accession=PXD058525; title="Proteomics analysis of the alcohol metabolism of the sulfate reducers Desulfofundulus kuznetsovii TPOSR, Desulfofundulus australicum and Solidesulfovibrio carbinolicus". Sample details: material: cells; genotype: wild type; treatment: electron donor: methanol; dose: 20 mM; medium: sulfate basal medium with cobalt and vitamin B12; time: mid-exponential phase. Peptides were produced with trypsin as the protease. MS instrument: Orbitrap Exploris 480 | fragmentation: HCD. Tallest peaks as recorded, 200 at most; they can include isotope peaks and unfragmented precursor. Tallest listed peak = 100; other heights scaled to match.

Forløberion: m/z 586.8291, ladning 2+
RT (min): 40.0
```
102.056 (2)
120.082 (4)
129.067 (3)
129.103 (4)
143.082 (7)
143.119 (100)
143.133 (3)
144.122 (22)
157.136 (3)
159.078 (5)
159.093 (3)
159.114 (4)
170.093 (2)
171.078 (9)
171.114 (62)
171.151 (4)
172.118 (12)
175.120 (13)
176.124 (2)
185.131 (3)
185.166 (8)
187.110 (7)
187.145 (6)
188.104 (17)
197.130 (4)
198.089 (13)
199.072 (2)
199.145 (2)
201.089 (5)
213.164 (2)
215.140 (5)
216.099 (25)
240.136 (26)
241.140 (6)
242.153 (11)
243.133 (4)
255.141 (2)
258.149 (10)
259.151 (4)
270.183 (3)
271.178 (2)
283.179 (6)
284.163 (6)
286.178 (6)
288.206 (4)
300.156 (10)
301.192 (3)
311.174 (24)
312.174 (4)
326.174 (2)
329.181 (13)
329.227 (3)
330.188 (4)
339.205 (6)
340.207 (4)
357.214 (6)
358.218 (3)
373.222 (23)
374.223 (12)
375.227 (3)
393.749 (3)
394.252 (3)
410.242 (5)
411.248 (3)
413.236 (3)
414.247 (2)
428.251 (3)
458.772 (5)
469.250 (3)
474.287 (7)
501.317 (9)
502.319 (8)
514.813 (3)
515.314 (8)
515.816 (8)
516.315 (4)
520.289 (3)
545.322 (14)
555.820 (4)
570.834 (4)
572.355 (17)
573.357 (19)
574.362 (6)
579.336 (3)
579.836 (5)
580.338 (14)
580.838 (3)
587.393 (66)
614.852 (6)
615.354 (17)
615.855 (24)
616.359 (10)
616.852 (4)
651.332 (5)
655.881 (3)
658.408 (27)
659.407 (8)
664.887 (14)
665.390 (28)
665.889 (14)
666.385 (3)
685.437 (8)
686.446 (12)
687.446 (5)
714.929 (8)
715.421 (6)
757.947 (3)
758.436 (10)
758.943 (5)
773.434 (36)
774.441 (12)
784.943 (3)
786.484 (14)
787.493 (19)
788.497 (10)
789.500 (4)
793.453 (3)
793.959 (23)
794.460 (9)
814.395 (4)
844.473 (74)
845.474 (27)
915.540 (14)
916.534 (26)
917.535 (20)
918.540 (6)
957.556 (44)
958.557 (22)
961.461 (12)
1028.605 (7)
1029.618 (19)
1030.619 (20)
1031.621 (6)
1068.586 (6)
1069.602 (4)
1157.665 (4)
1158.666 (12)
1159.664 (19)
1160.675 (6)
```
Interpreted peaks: 159.093: Imm-W; 175.120: y1; 176.124: y1 13C; 188.104: a2; 198.089: b2-H2O; 199.072: b2-NH3; 216.099: b2; 271.178: y2-NH3; 286.178: internal TLA; 288.206: y2; 300.156: internal LAD; 301.192: a3; 311.174: b3-H2O; 312.174: b3-H2O 13C; 329.181: b3; 330.188: b3 13C; 474.287: y3; 545.322: y4; 658.408: y5; 659.407: y5 13C; 773.434: y6; 774.441: y6 13C; 844.473: y7; 845.474: y7 13C; 957.556: y8; 958.557: y8 13C
Best candidate: NTLADLAWLR - very high
Calculated mass: 1171.6350 Da
Error: +7.4 ppm
Explained intensity: 27%
Backbone bonds with an ion: 8 of 9
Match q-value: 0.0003
Another precursor seems to contribute: AVASVVAELETLAKPTR/3 at m/z 585.68, with 171.114: b2; 242.153: b3; 373.222: y3; 428.251: b5; 501.317: y4; 572.355: y5; 685.437: y6; 786.484: y7; 1157.665: y10